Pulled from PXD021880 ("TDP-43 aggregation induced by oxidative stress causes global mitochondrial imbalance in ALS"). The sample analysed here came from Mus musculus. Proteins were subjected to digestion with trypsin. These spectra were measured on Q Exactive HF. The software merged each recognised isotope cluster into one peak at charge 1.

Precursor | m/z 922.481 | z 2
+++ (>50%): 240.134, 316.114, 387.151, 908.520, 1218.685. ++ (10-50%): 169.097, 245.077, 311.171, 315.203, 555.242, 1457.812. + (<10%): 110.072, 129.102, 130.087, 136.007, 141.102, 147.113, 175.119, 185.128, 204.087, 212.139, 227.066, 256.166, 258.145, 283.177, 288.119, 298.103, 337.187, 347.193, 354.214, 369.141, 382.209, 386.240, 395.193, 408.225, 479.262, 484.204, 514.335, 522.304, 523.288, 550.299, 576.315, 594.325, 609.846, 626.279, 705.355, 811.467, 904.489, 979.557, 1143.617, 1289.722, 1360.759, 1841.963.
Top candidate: [+27.9949]-SEAAPAAPAAAPPAEKAPAK (80%); else S[+27.9949]EAAPAAPAAAPPAEKAPAK (10%)
Too few site-determining ions to place the modification firmly.
Protein match: Histone H1.2 (H1-2, P15864)
Location: 2-21
Measured neutral mass: 1842.947 Da
Matched peaks for the leading candidate: y1 147.113 | y3 315.203 | y4 386.240 | y5 514.335 | y8 811.467 | y9 908.520 | y10 979.557 | y13 1218.685 | y13(2+) 609.846 | y14 1289.722 | y15 1360.759 | y16 1457.812 | b2 245.077 | b3 316.114 | b4 387.151 | b5 484.204 | b6 555.242 | b7 626.279 | y1-H2O 129.102 | y1-NH3 130.087 | b2-H2O 227.066 | b3-H2O 298.103 | b4-H2O 369.141 | a3 288.119 | internal AP-CO 141.102 | internal AP 169.097 | internal AAP 240.134 | internal EK 258.145 | internal AAPA 311.171 | internal PAAP 337.187 | internal PPAE 395.193 | internal PAAPA 408.225 | internal PAAPAA 479.262 | internal PPAEK 523.288 | internal PPAEKA 594.325